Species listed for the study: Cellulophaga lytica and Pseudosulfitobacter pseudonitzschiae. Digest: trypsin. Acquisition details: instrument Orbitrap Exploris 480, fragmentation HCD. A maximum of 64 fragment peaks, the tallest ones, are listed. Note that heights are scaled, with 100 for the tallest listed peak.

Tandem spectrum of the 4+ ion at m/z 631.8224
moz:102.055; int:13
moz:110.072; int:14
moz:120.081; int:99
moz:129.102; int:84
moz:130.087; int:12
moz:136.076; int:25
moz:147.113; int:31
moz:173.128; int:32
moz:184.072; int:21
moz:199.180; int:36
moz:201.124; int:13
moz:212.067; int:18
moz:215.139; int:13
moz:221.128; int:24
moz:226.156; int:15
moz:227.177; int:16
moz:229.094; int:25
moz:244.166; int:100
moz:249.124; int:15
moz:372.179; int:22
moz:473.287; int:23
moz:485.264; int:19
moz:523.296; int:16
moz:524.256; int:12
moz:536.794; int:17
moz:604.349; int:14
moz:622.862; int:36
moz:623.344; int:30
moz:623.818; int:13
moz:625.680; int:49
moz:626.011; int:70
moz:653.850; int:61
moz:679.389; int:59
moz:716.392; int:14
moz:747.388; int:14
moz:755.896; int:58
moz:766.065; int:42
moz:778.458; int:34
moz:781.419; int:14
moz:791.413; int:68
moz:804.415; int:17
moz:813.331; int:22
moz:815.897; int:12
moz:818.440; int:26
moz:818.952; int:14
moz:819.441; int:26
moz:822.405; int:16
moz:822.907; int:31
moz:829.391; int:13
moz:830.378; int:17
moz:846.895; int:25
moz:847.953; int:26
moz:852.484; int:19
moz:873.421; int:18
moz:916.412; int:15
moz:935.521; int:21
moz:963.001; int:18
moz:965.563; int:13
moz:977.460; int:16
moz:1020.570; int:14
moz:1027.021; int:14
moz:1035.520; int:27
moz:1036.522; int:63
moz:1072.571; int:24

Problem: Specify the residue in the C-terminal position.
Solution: K, lysine.

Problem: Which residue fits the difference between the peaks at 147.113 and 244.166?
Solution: Delta = 97.053; match: proline (P) (residue mass 97.053).

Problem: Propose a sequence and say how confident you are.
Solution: NNGGEKTELAGFPHHSLNTYLPK
Probability correct: 99%
Other candidates: none in contention

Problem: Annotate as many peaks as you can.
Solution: y1 147.113, y2 244.166, y8 935.521, y9 1072.571, y9 2+ 536.794, y11 2+ 653.850, y12 3+ 485.264, y13 2+ 755.896, y14 2+ 791.413, y15 2+ 847.953, y17 2+ 963.001, y21 3+ 766.065, b2 229.094, y1-H2O 129.102, y1-NH3 130.087, y2-H2O 226.156, y13-NH3 2+ 747.388, b2-NH3 212.067, b8-NH3 813.331, SL-CO internal 173.128, SL internal 201.124, PHH internal 372.179, immonium E 102.055, immonium H 110.072, immonium F 120.081, immonium Y 136.076

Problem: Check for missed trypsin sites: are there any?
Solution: It contains 1, located after K6.